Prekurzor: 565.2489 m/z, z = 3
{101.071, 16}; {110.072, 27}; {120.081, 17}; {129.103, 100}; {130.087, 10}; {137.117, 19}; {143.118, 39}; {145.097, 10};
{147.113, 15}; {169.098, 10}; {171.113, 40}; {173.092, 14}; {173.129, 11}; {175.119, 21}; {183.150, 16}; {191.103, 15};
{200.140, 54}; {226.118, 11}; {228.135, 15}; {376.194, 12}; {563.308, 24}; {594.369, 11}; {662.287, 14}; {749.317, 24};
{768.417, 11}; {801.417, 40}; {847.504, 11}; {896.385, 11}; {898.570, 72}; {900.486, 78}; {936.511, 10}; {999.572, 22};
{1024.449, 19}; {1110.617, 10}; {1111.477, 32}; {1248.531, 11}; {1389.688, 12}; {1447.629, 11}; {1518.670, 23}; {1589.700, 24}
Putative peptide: ER[Label:13C(6)15N(4)]C[Carbamidomethyl]QLC[Carbamidomethyl]DGMGHNAK[Label:13C(6)15N(2)] [very low] / LC[Carbamidomethyl]EGPDFSTDFNYK picked at isotope +1 [very low]
The fragments do not clearly separate these candidates.
Measured neutral mass: 1692.725 Da
Peak assignments (first sequence): 137.117 y1-H2O, 101.071 Q immonium, 110.072 H immonium

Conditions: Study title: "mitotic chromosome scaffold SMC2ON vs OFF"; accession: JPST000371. Source species: Gallus gallus. Sample details: material: mitotic chromosome scaffold; silac mix: SMC2 on versus SMC2 off. The digesting enzyme was trypsin. Run on LTQ Orbitrap Velos.